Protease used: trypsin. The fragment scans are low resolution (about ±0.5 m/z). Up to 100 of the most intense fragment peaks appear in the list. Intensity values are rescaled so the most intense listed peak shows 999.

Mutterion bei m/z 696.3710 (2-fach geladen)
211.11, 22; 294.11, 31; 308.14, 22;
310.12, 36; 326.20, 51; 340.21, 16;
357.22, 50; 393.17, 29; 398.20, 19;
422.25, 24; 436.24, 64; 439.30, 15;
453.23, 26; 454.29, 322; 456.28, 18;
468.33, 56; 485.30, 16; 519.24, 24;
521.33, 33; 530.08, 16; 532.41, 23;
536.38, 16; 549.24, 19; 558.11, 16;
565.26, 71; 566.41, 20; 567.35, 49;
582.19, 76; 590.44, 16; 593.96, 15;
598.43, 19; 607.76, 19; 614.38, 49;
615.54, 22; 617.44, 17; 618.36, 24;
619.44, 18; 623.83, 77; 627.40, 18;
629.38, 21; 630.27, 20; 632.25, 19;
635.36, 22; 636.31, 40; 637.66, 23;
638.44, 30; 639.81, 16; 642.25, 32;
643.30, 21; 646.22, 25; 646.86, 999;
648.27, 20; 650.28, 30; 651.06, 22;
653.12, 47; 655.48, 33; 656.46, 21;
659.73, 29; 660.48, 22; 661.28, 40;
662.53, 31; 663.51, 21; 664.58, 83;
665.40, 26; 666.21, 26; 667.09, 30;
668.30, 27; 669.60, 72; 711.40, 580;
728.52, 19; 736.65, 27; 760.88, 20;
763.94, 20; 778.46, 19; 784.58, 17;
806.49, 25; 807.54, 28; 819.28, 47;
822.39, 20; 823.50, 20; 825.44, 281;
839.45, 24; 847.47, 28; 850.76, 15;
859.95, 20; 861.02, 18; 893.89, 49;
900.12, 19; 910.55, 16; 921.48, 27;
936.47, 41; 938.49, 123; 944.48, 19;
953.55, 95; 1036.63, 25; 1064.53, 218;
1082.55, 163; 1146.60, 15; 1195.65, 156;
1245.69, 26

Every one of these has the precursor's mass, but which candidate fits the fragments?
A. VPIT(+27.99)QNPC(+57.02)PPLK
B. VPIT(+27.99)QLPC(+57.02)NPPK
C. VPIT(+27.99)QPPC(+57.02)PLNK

A, that is, VPIT(+27.99)QNPC(+57.02)PPLK. For the b and y ions, the match counts are 16 for A, 11 for B and 13 for C.

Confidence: 90%
Fragment ions:
357.22  y3
454.29  y4
567.35  b5
614.38  y5
615.54  y5 iso1
646.86  y11++
711.40  y6
778.46  b7
825.44  y7
921.48  b8-NH3
936.47  y8-NH3
938.49  b8
953.55  y8
1064.53  y9-H2O
1082.55  y9
1195.65  y10
1245.69  b11